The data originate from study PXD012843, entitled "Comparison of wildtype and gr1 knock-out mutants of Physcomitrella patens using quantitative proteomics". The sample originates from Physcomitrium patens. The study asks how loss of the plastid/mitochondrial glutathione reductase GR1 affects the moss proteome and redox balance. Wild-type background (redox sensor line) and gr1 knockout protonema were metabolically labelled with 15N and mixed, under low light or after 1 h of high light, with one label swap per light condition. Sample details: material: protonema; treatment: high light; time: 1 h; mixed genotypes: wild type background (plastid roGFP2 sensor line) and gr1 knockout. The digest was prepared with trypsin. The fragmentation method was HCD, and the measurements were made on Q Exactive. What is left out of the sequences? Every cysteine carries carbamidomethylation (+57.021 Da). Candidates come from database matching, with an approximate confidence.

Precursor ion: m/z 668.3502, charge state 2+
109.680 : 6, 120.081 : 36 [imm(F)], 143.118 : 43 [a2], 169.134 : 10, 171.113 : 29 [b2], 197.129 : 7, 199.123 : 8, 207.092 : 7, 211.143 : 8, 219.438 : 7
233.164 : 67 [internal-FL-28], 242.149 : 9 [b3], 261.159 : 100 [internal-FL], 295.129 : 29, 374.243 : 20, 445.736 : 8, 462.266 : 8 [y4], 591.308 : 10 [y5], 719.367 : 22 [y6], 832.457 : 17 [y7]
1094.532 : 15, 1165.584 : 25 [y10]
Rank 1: GIADFLQEVTSR
Probability: 99%
Next best: none in contention
PTMs: none
Elemental formula: C58H94N16O20
Observed mass: 1334.686 Da
Residues whose order the peaks leave open: G1-I2, D4-F5, V9-R12